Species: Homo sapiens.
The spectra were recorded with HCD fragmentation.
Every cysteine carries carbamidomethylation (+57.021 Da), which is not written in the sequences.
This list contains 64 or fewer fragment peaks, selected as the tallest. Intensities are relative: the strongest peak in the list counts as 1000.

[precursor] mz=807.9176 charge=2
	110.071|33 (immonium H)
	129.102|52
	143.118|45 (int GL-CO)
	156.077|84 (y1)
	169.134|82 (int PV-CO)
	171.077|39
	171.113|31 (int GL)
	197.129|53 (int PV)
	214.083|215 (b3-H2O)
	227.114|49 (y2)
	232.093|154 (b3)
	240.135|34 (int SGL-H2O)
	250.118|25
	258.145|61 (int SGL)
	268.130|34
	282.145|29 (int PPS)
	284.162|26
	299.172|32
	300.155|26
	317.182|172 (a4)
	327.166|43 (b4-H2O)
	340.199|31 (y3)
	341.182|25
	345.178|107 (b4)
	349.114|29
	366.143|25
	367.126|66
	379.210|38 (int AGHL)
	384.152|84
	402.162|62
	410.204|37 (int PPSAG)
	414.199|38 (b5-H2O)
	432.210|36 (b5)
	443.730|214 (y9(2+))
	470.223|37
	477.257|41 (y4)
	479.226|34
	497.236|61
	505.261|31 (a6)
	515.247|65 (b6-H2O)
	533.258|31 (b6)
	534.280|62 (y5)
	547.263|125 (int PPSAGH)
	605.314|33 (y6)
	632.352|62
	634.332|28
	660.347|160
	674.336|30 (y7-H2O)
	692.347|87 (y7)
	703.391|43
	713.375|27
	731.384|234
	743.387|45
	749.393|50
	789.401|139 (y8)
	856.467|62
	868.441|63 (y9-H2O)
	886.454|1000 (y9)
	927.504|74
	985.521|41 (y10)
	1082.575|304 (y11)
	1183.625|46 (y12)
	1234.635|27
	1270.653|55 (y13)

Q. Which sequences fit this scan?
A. SSGLSTPVPPSAGHLAH
Chance of being right: 0.99

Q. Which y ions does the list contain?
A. y1, y2, y3, y4, y5, y6, y7, y8, y9, y10, y11, y12 and y13.